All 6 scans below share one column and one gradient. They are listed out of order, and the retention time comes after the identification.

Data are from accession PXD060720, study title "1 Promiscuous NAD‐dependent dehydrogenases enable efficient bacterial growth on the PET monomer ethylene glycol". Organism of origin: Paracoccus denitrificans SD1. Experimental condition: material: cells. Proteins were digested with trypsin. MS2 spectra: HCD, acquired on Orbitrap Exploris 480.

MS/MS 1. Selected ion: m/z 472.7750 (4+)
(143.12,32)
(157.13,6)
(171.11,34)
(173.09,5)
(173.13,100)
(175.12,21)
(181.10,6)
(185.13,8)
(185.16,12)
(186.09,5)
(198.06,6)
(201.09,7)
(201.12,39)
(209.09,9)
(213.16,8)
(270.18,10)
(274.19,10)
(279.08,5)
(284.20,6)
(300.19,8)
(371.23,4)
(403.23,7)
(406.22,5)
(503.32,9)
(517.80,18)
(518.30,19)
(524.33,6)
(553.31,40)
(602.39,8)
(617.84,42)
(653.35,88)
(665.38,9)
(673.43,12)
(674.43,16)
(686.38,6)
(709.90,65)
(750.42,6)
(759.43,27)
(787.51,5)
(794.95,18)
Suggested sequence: SIVAVLAEAGARPEHLVR (99%)
Ion assignments:
(143.12,32) internal-VA-CO
(157.13,6) internal-LA-CO
(171.11,34) internal-VA
(173.09,5) internal-AE-CO
(173.13,100) a2+
(175.12,21) y1+
(181.10,6) n/a
(185.13,8) internal-LA
(185.16,12) internal-IV-CO
(186.09,5) n/a
(198.06,6) n/a
(201.09,7) internal-AE
(201.12,39) b2+
(209.09,9) n/a
(213.16,8) internal-IV
(270.18,10) internal-VAV
(274.19,10) y2+
(279.08,5) n/a
(284.20,6) internal-IVA
(300.19,8) b3+
(371.23,4) b4+
(403.23,7) n/a
(406.22,5) n/a
(503.32,9) n/a
(517.80,18) y9++
(518.30,19) n/a
(524.33,6) y4+
(553.31,40) y10++
(602.39,8) n/a
(617.84,42) y11++
(653.35,88) y12++
(665.38,9) n/a
(673.43,12) n/a
(674.43,16) n/a
(686.38,6) n/a
(709.90,65) y13++
(750.42,6) y6+
(759.43,27) y14++
(787.51,5) n/a
(794.95,18) y15++
RT (min): 72.1

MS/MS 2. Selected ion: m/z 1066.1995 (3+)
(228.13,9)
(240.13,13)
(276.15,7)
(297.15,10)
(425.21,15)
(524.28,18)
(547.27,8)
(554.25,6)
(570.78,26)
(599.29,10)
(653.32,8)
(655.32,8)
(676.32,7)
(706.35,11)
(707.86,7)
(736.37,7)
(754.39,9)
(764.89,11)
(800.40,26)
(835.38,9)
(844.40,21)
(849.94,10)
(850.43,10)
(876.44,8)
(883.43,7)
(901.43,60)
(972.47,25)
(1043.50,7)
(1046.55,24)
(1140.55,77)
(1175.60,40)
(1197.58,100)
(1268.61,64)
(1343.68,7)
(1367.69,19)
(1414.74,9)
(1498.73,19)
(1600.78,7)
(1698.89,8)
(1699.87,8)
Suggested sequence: NILKDEYGIEPAAGGAVMVAGPAAGPAEAAEEK (99%)
Ion assignments:
(228.13,9) b2+
(240.13,13) internal-PAA
(276.15,7) y2+
(297.15,10) internal-PAAG
(425.21,15) internal-PAAGGA
(524.28,18) n/a
(547.27,8) y5+
(554.25,6) n/a
(570.78,26) y12++
(599.29,10) y13++
(653.32,8) n/a
(655.32,8) n/a
(676.32,7) y6+
(706.35,11) n/a
(707.86,7) b13++
(736.37,7) b14++
(754.39,9) n/a
(764.89,11) b15++
(800.40,26) b16++
(835.38,9) n/a
(844.40,21) y8+
(849.94,10) b17++
(850.43,10) n/a
(876.44,8) b7+
(883.43,7) y9-H2O+
(901.43,60) y9+
(972.47,25) y10+
(1043.50,7) y11+
(1046.55,24) b9+
(1140.55,77) y12+
(1175.60,40) b10+
(1197.58,100) y13+
(1268.61,64) y14+
(1343.68,7) b12+
(1367.69,19) y15+
(1414.74,9) b13+
(1498.73,19) y16+
(1600.78,7) n/a
(1698.89,8) b17+
(1699.87,8) n/a
RT (min): 69.6

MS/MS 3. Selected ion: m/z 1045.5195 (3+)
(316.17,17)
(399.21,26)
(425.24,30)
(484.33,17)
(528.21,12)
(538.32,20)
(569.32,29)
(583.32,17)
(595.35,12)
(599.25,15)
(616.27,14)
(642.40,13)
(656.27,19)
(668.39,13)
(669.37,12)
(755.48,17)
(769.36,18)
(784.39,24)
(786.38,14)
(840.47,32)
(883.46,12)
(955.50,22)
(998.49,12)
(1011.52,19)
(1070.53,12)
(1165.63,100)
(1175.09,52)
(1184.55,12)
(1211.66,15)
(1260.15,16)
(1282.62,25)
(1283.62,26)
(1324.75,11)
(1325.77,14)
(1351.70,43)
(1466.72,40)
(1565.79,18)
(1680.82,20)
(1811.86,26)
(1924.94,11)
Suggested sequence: AMLDNAGLPVVEIMDVDGEPIDTAVGISHR (99%)
Ion assignments:
(316.17,17) b3+
(399.21,26) y3+
(425.24,30) internal-PVVE
(484.33,17) n/a
(528.21,12) b5-NH3+
(538.32,20) internal-PVVEI
(569.32,29) y5+
(583.32,17) y11++
(595.35,12) n/a
(599.25,15) b6-NH3+
(616.27,14) b6+
(642.40,13) n/a
(656.27,19) b7-NH3+
(668.39,13) y6+
(669.37,12) internal-PVVEIM
(755.48,17) n/a
(769.36,18) b8-NH3+
(784.39,24) n/a
(786.38,14) b8+
(840.47,32) y8+
(883.46,12) n/a
(955.50,22) y9+
(998.49,12) n/a
(1011.52,19) n/a
(1070.53,12) n/a
(1165.63,100) y11+
(1175.09,52) y22++
(1184.55,12) n/a
(1211.66,15) n/a
(1260.15,16) y24++
(1282.62,25) n/a
(1283.62,26) n/a
(1324.75,11) n/a
(1325.77,14) n/a
(1351.70,43) y13+
(1466.72,40) y14+
(1565.79,18) y15+
(1680.82,20) y16+
(1811.86,26) y17+
(1924.94,11) y18+
RT (min): 102.0

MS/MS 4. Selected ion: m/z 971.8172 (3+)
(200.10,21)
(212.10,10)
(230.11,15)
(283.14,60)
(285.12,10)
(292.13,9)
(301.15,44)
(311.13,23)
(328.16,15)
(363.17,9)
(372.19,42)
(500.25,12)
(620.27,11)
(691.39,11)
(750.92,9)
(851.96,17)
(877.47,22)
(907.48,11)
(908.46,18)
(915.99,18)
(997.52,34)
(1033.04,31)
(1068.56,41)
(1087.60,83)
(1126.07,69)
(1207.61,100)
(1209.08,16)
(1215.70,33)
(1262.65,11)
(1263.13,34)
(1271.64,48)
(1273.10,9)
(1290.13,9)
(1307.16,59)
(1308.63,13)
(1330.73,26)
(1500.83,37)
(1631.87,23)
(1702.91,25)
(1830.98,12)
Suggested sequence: ATQAQYDAAYQAMGLDKPIWQQFLR (99%)
Ion assignments:
(200.10,21) internal-QA
(212.10,10) internal-TQ-H2O
(230.11,15) internal-TQ
(283.14,60) b3-H2O+
(285.12,10) n/a
(292.13,9) internal-QY
(301.15,44) b3+
(311.13,23) n/a
(328.16,15) internal-QAQ
(363.17,9) internal-AQY
(372.19,42) b4+
(500.25,12) b5+
(620.27,11) n/a
(691.39,11) y5+
(750.92,9) y12++
(851.96,17) y14++
(877.47,22) y6+
(907.48,11) y15-NH3++
(908.46,18) n/a
(915.99,18) y15++
(997.52,34) y16++
(1033.04,31) y17++
(1068.56,41) y18++
(1087.60,83) y8+
(1126.07,69) y19++
(1207.61,100) y20++
(1209.08,16) n/a
(1215.70,33) y9+
(1262.65,11) n/a
(1263.13,34) y21-NH3++
(1271.64,48) y21++
(1273.10,9) n/a
(1290.13,9) n/a
(1307.16,59) y22++
(1308.63,13) n/a
(1330.73,26) y10+
(1500.83,37) y12+
(1631.87,23) y13+
(1702.91,25) y14+
(1830.98,12) y15+
RT (min): 100.3

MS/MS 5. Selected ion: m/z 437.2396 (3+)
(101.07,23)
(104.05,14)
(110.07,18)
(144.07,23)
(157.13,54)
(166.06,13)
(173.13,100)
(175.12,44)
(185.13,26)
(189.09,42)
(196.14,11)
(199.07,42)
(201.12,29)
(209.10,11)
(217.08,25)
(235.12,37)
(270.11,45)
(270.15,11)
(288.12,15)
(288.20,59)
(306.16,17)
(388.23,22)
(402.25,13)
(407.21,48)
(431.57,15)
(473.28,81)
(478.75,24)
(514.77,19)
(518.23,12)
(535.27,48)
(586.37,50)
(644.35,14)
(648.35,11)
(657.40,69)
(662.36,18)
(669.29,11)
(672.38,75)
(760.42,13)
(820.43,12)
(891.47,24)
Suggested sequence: LAPHATALQTMR (99%)
Ion assignments:
(101.07,23) imm Q
(104.05,14) imm M
(110.07,18) imm H
(144.07,23) n/a
(157.13,54) a2+
(166.06,13) n/a
(173.13,100) n/a
(175.12,44) y1+
(185.13,26) b2+
(189.09,42) n/a
(196.14,11) n/a
(199.07,42) n/a
(201.12,29) n/a
(209.10,11) n/a
(217.08,25) n/a
(235.12,37) n/a
(270.11,45) n/a
(270.15,11) n/a
(288.12,15) n/a
(288.20,59) n/a
(306.16,17) y2+
(388.23,22) b8++
(402.25,13) n/a
(407.21,48) y3+
(431.57,15) n/a
(473.28,81) n/a
(478.75,24) n/a
(514.77,19) y9++
(518.23,12) n/a
(535.27,48) y4+
(586.37,50) n/a
(644.35,14) b7-H2O+
(648.35,11) y5+
(657.40,69) n/a
(662.36,18) b7+
(669.29,11) n/a
(672.38,75) n/a
(760.42,13) n/a
(820.43,12) y7+
(891.47,24) y8+
Further peaks fit a co-eluting peptide: DTAIANLR/2 at m/z 437.24, with 217.08 (b2+); 288.12 (b3+); 288.20 (y2+); 402.25 (y3+); 473.28 (y4+); 586.37 (y5+); 657.40 (y6+)
RT (min): 28.7

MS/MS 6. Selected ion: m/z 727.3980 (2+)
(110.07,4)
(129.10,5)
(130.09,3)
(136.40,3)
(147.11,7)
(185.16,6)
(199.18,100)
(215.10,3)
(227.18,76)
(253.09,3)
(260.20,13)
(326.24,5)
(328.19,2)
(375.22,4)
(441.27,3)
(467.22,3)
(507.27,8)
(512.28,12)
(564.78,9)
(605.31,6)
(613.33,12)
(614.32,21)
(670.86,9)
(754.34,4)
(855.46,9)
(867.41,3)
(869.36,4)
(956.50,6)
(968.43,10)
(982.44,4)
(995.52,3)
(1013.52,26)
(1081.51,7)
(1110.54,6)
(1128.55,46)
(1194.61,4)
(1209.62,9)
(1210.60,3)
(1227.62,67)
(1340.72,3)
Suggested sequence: IIVDGTELTHDLK (99%)
Ion assignments:
(110.07,4) imm H
(129.10,5) y1-H2O+
(130.09,3) y1-NH3+
(136.40,3) n/a
(147.11,7) y1+
(185.16,6) n/a
(199.18,100) a2+
(215.10,3) internal-VD
(227.18,76) b2+
(253.09,3) internal-HD
(260.20,13) y2+
(326.24,5) b3+
(328.19,2) internal-IVD
(375.22,4) y3+
(441.27,3) b4+
(467.22,3) internal-LTHD
(507.27,8) y9++
(512.28,12) y4+
(564.78,9) y10++
(605.31,6) y11-H2O++
(613.33,12) y5+
(614.32,21) y11++
(670.86,9) y12++
(754.34,4) n/a
(855.46,9) y7+
(867.41,3) n/a
(869.36,4) n/a
(956.50,6) y8+
(968.43,10) n/a
(982.44,4) n/a
(995.52,3) y9-H2O+
(1013.52,26) y9+
(1081.51,7) n/a
(1110.54,6) y10-H2O+
(1128.55,46) y10+
(1194.61,4) b11+
(1209.62,9) y11-H2O+
(1210.60,3) y11-NH3+
(1227.62,67) y11+
(1340.72,3) n/a
RT (min): 53.2